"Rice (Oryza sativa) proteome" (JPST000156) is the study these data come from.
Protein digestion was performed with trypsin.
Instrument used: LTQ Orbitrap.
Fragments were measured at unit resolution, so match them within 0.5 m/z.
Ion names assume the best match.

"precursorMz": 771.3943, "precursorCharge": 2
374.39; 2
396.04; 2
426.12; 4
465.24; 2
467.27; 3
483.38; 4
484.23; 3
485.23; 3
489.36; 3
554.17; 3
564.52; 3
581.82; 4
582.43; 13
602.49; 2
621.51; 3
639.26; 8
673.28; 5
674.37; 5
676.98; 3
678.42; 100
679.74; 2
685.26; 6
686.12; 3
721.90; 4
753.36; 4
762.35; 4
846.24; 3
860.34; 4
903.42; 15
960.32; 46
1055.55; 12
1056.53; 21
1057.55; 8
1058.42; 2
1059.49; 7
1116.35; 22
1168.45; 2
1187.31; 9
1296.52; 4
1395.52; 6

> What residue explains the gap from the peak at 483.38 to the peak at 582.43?
The distance between the peaks is 99.05, which fits the residue mass of valine (V), 99.07.

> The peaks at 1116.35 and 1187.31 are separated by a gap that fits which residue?
The distance between the peaks is 70.96, which fits the residue mass of alanine (A), 71.04.

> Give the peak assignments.
b_5 (426.12) | b_6-H2O (465.24) | b_6 (483.38) | a_7 (554.17) | b_7 (582.43) | b_8 (639.26) | y_15++ (678.42) | y_16++ (721.90) | prec-H2O++ (762.35) | y_8 (846.24) | y_9 (903.42) | y_10 (960.32) | y_11 (1059.49) | y_12 (1116.35) | b_13 (1168.45) | y_13 (1187.31) | b_15 (1296.52) | b_16 (1395.52)

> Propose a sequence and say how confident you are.
VSPAAGVGGDDLEGAVK, very strong

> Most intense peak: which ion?
m/z 678.42 is due to y_15++, that is, the last 15 residues (PAAGVGGDDLEGAVK), charge 2+.

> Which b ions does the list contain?
b5, b6, b7, b8, b13, b15 and b16.